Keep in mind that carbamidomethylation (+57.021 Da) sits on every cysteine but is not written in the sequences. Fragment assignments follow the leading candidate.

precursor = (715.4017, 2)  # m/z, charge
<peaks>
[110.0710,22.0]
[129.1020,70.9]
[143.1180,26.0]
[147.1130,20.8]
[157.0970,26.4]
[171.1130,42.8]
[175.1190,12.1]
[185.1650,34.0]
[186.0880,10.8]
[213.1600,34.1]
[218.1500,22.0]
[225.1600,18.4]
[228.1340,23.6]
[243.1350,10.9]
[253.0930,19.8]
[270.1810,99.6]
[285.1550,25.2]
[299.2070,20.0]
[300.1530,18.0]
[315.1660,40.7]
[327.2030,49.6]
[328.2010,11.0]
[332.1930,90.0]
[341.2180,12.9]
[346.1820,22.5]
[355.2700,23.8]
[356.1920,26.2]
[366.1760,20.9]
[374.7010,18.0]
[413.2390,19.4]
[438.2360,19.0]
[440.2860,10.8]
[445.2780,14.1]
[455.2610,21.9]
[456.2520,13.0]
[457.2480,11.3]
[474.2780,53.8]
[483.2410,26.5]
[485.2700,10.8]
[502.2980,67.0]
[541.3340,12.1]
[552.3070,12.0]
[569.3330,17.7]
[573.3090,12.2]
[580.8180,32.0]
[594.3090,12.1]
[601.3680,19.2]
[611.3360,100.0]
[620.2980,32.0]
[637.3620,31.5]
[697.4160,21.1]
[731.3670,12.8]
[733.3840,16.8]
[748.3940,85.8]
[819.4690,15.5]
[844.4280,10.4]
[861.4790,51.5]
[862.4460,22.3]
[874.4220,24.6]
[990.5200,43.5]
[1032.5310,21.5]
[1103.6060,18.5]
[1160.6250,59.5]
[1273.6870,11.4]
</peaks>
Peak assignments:
* 110.0710 = imm. H
* 129.1020 = a2
* 143.1180 = IG-CO internal
* 147.1130 = y1
* 157.0970 = b2
* 171.1130 = IG internal
* 185.1650 = VI-CO internal
* 213.1600 = VI internal
* 243.1350 = LE internal
* 270.1810 = b3
* 299.2070 = a4
* 300.1530 = GLE internal
* 327.2030 = b4
* 374.7010 = y6++
* 413.2390 = IGLE internal
* 440.2860 = b5
* 457.2480 = y4-NH3
* 474.2780 = y4
* 541.3340 = a6
* 552.3070 = y9++
* 569.3330 = b6
* 580.8180 = y10++
* 594.3090 = y5-NH3
* 611.3360 = y5
* 637.3620 = y11++
* 731.3670 = y6-NH3
* 748.3940 = y6
* 819.4690 = b8
* 861.4790 = y7
* 990.5200 = y8
* 1103.6060 = y9
* 1160.6250 = y10
Shortlist:
- GVIGLEIHHGNRK, very strong, 99%
Calculated mass: 1428.7950 Da; Precursor error: -4.3 ppm; Explained intensity: 60%; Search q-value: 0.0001; Species: Neurospora crassa

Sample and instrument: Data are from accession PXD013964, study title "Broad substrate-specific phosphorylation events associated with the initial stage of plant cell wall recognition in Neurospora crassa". The sample comes from Neurospora crassa. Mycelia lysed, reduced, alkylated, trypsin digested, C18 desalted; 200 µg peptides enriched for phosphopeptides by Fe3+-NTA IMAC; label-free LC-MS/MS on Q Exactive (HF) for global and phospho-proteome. Recorded for this sample: strain: FGSC 2489; genotype: wild type; medium: Vogel's salts, pre-grown on 2% sucrose; treatment: glucomannodextrins; dose: 2 mM; time: 2 minute. Proteins were cut into peptides with trypsin.